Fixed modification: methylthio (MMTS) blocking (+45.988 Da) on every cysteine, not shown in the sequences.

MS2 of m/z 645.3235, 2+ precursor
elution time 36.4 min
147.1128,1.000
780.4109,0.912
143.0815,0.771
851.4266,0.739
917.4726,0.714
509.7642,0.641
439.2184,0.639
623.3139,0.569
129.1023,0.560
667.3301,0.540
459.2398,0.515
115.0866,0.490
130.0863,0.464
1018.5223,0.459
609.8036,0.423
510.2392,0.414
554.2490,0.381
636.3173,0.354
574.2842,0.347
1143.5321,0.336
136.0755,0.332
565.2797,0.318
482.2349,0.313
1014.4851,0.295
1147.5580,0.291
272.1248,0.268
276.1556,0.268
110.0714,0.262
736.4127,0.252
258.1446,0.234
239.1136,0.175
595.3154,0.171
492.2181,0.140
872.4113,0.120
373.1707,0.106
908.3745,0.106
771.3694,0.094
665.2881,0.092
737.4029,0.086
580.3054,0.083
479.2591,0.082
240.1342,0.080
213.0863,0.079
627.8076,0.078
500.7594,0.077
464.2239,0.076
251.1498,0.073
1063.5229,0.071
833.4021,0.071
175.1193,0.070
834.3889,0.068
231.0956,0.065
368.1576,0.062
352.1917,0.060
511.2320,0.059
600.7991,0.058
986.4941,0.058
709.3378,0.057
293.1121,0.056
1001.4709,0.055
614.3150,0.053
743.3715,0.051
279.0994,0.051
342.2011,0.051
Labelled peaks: 147.11 -> y1 | 276.16 -> y2 | 439.22 -> y3 | 554.25 -> y4 | 667.33 -> y5 | 780.41 -> y6 | 917.47 -> y7 | 459.24 -> y7++ | 1018.52 -> y8 | 509.76 -> y8++ | 1147.56 -> y9 | 574.28 -> y9++ | 609.80 -> y10++ | 143.08 -> b2 | 272.12 -> b3 | 373.17 -> b4 | 623.31 -> b6 | 851.43 -> b8 | 1014.49 -> b9 | 1143.53 -> b10 | 129.10 -> y1-H2O | 130.09 -> y1-NH3 | 258.14 -> y2-H2O | 500.76 -> y8-H2O++ | 565.28 -> y9-H2O++ | 600.80 -> y10-H2O++ | 492.22 -> b5-H2O | 115.09 -> a2 | 595.32 -> a6 | 986.49 -> a9 | 636.32 -> precursor-H2O++ | 213.09 -> int ET-H2O | 231.10 -> int ET | 239.11 -> int TH | 251.15 -> int HL | 279.10 -> int DY | 293.11 -> int YE | 342.20 -> int LID | 368.16 -> int ETH | 479.26 -> int HLID | 110.07 -> imm H | 136.08 -> imm Y
Best hit: AAETHLIDYEK (99%)
Modifications: none
Theoretical neutral mass: 1288.6299 Da
Backbone bonds with an ion: 10 of 10
Species: Rattus norvegicus

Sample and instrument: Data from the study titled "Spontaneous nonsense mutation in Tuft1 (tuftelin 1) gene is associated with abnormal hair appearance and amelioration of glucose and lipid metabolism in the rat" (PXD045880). Derived from Rattus norvegicus. The sample: strain: BXH6 recombinant inbred; material: liver; genotype: wild type. The protease used was trypsin. The measurements used Orbitrap Exploris 480 as the mass spectrometer and HCD for fragmentation.